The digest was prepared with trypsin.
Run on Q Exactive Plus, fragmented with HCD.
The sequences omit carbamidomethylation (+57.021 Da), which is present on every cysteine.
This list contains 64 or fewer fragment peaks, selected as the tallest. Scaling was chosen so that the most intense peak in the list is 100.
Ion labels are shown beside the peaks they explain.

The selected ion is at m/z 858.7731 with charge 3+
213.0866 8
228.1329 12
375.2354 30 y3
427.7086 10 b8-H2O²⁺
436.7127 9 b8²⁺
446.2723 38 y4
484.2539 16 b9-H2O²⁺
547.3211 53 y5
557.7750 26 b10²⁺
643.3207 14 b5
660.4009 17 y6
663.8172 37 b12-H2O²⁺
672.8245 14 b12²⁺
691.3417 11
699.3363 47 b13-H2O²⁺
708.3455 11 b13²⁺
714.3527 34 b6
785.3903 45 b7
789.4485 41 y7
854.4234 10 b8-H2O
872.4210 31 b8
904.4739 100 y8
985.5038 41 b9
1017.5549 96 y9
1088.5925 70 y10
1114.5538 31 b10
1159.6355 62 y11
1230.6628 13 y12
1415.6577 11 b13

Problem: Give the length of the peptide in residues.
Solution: Number of residues: 24.

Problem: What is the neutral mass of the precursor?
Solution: 2573.297 Da; that is (m/z − 1.00728) times 3.

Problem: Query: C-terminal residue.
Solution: The residue is arginine (R).

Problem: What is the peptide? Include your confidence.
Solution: RTEQQAASLEETAAALDELTATVR - 99%

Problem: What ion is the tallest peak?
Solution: The ion y8 accounts for m/z 904.4739: the last 8 residues (DELTATVR), charge 1+.

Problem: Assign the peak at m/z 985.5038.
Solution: For m/z 985.5038, the assignment is b9: the first 9 residues (RTEQQAASL), charge 1+.

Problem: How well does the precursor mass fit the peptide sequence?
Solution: The m/z should be 858.7717 in theory, so the error is +1.6 ppm.